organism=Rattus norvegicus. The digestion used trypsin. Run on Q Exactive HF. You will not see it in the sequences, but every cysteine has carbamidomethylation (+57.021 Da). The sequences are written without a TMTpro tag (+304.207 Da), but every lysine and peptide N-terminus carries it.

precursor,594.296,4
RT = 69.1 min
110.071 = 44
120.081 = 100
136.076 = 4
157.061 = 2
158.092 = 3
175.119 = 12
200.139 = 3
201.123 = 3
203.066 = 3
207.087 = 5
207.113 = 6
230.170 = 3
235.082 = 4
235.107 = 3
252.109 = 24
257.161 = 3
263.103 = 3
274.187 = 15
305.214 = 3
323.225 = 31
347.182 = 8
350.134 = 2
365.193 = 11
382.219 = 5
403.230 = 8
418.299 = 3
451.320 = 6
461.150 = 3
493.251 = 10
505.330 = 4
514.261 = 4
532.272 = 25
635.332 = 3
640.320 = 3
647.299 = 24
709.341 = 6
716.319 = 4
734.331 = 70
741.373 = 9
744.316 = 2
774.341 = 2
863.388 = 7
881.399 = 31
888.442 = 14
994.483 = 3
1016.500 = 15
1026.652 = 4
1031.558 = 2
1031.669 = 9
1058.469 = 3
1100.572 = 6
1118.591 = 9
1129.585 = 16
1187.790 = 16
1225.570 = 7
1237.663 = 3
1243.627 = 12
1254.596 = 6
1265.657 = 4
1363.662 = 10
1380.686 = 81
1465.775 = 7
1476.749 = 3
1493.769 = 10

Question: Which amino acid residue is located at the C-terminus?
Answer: R = arginine.

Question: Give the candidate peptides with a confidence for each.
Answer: HNIQFSSFDIFSDEEVR
Probability: 99%
Competing matches: n/a

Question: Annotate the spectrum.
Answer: 110.071 is immonium H, 120.081 is immonium F, 158.092 is y_1-NH3+, 175.119 is y_1+, 203.066 is SD internal, 207.113 is FS-CO internal, 235.107 is FS internal, 257.161 is y_2-NH3+, 263.103 is FD internal, 274.187 is y_2+, 305.214 is cleaved tag, 350.134 is SFD internal, 403.230 is y_3+, 461.150 is SDEE internal, 514.261 is y_4-H2O+, 532.272 is y_4+, 647.299 is y_5+, 716.319 is y_6-H2O+, 734.331 is y_6+, 863.388 is y_7-H2O+, 881.399 is y_7+, 994.483 is y_8+, 1031.558 is b_6+, 1100.572 is b_7-H2O+, 1118.591 is b_7+, 1237.663 is a_8+, 1265.657 is b_8+, 1363.662 is b_9-NH3+, 1380.686 is b_9+, 1465.775 is a_10+, 1476.749 is b_10-NH3+, 1493.769 is b_10+

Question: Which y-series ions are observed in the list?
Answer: y1, y2, y3, y4, y5, y6, y7 and y8.

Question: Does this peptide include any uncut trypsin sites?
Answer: None present.

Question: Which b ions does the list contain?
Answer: b6, b7, b8, b9 and b10.

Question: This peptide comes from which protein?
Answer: Glutaredoxin-3 (Glrx3, Q9JLZ1), residues 174 to 190.